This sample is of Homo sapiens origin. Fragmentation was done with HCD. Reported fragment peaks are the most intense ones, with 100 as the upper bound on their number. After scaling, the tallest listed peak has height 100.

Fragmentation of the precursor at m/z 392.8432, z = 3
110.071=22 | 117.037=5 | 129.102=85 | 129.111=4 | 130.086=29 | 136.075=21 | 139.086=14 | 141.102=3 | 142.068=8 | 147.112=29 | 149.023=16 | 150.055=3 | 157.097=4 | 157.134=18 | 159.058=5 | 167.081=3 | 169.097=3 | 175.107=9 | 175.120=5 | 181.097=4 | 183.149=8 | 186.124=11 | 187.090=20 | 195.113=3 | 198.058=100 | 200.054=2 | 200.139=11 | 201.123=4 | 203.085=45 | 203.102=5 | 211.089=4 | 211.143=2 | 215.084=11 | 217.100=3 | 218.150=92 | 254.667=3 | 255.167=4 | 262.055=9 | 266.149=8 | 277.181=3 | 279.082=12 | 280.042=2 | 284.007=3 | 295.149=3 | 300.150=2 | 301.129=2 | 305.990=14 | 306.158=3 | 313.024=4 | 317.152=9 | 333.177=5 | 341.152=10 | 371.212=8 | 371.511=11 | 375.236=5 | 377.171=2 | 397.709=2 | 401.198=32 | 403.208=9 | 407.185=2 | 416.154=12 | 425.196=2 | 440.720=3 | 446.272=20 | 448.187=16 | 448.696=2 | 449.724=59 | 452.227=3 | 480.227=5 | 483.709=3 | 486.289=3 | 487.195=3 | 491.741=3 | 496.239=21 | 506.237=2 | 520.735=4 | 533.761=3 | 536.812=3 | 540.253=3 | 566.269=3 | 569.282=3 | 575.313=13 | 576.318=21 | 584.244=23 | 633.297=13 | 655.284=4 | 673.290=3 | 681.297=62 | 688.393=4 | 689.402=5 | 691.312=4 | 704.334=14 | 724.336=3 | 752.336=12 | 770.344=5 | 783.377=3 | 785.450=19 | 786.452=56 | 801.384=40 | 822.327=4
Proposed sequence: MM(+15.99)PPAHYDAK
Match probability: 75%
Next best: M(+15.99)MPPAHYDAK (25%)
Protein match: Annexin A6 (ANXA6, P08133) | Residues: 433-442 | Observed mass: 1175.508 Da
Peak annotations, assuming the first: H immonium (110.071); y1-H2O (129.102); y1-NH3 (130.086); Y immonium (136.075); y1 (147.112); y2-H2O (200.139); y2-NH3 (201.123); b2-CH4SO (215.084); y2 (218.150); int. PPA (266.149); b2 (279.082); y8 3+ (300.150); int. PAH (306.158); y5 2+ (317.152); y3 (333.177); prec-CH4SO 3+ (371.511); y7 2+ (401.198); int. PPAH (403.208); int. HYD (416.154); y8-H2O 2+ (440.720); y8 2+ (449.724); b5-CH4SO (480.227); int. AHYD (487.195); y4 (496.239); int. PPAHY (566.269); int. PAHYD (584.244); y5 (633.297); int. PAHYDA (655.284); int. PPAHYD (681.297); y6 (704.334); y7-H2O (783.377); y7 (801.384)